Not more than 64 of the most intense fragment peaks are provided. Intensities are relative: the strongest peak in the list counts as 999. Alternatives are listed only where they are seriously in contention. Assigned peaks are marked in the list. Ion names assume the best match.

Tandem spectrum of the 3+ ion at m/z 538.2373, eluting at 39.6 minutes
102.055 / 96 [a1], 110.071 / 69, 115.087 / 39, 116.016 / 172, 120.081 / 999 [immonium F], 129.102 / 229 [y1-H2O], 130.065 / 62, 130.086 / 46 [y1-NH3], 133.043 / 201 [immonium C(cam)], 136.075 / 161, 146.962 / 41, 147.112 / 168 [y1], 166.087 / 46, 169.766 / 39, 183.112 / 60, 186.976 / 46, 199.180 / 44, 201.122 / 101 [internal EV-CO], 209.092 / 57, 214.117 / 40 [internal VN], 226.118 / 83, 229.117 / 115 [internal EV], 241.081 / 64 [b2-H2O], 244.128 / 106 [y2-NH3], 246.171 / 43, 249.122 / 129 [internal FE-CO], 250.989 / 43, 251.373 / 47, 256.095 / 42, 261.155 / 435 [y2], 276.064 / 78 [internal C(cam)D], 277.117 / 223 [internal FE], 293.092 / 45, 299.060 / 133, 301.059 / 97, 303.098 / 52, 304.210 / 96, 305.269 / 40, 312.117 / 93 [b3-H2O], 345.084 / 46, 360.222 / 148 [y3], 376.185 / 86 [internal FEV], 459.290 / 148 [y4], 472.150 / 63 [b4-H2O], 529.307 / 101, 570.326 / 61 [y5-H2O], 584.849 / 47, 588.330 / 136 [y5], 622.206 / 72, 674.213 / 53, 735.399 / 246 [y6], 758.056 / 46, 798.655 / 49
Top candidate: EEAC(cam)DC(cam)LFEVVNK 99%
Modifications: carbamidomethylation on C4 and carbamidomethylation on C6
Molecular formula: C67H105N17O25S2
Cleavages seen: 6 of 12
Neutral mass: 1611.690 Da

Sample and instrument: In terms of species, the sample is from Homo sapiens. Digestion protease: trypsin. The instrument in this experiment was Q Exactive; ions were fragmented by HCD.